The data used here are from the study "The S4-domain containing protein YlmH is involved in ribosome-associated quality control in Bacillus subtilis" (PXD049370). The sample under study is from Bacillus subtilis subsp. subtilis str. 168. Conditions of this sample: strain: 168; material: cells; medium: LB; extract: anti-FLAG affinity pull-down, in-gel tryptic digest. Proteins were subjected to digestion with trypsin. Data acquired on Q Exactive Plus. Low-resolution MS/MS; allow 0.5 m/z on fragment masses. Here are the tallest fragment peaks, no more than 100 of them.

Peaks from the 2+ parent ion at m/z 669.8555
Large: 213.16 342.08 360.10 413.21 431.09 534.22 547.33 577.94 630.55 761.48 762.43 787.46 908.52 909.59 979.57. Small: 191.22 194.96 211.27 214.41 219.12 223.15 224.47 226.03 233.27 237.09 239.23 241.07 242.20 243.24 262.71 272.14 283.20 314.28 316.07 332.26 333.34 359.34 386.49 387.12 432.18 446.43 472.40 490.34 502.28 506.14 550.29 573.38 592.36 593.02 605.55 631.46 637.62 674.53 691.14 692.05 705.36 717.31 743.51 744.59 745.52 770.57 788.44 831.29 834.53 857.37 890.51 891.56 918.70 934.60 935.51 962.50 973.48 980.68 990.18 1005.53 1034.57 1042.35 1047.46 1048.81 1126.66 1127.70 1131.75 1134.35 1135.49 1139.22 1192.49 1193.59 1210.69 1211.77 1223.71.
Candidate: (+26)-EGFAFITTGNKK
Confidence: 0.90
Other candidates: none in contention
Modifications: an acetaldehyde adduct on the N-terminus
Precursor mass error: -1.1 ppm
Backbone bonds with an ion: 8 of 11
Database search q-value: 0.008
Species: Bacillus subtilis
Measured neutral mass: 1337.696 Da
Order not shown by the fragments: I6-T7, G9-K11
What each peak is:
  446.43 y4
  547.33 y5
  761.48 y7
  908.52 y8
  979.57 y9
  490.34 y9++
  1126.66 y10
  592.36 y11++
  213.16 b2
  360.10 b3
  431.09 b4
  1192.49 b11
  743.51 y7-H2O
  890.51 y8-H2O
  891.56 y8-NH3
  962.50 y9-NH3
  342.08 b3-H2O
  413.21 b4-H2O
  1047.46 b10-NH3
  332.26 a3
  550.29 a5
  432.18 b4 isotope
  762.43 y7 isotope
  909.59 y8 isotope
  980.68 y9 isotope
  1127.70 y10 isotope
  1193.59 b11 isotope